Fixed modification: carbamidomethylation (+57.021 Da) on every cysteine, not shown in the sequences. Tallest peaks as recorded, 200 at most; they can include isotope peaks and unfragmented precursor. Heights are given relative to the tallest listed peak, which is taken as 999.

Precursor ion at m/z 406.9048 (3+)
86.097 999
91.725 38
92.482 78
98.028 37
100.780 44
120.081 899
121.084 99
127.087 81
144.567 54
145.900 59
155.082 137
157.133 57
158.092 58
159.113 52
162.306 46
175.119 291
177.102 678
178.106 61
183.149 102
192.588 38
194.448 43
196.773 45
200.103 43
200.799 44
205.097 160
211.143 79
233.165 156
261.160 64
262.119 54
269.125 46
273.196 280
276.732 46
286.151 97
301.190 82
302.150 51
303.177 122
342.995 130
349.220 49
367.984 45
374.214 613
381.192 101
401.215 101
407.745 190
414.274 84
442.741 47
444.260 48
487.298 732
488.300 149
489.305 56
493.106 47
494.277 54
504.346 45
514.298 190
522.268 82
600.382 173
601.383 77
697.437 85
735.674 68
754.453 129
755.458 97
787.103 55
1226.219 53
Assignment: GFLFGPLLAQR (confidence 0.99)
Formula: C59H91N15O13 | Error: +0.4 ppm | Intensity explained: 73% | Backbone bonds with an ion: 8 of 10 | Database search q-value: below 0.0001 | Species: Dicentrarchus labrax | Precursor neutral mass: 1217.693 Da | Stretches of unproven order: G1-F2, L3-F4
Interpreted peaks: [(175.119, "y1 +R"), (303.177, "y2 +Q"), (374.214, "y3 +A"), (487.298, "y4 +L"), (600.382, "y5 +L"), (697.437, "y6 +P"), (349.220, "y6²⁺"), (754.453, "y7 +G"), (205.097, "b2 +GF"), (522.268, "b5 +LFG"), (158.092, "y1-NH3"), (286.151, "y2-NH3"), (177.102, "a2"), (494.277, "a5"), (127.087, "internal GP-CO"), (155.082, "internal GP"), (183.149, "internal PL-CO"), (200.103, "internal AQ"), (211.143, "internal PL"), (233.165, "internal FL-CO"), (261.160, "internal FL"), (302.150, "internal FGP"), (86.097, "imm. L/I"), (120.081, "imm. F"), (121.084, "imm. F 13C"), (178.106, "a2 13C"), (488.300, "y4 13C"), (489.305, "y4 13C2"), (601.383, "y5 13C"), (755.458, "y7 13C")]

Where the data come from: Sample: Dicentrarchus labrax. Experimental condition: material: liver; time: 85 days of feeding. The peptides come from proteins digested with trypsin. The experiment used Q Exactive as its mass spectrometer.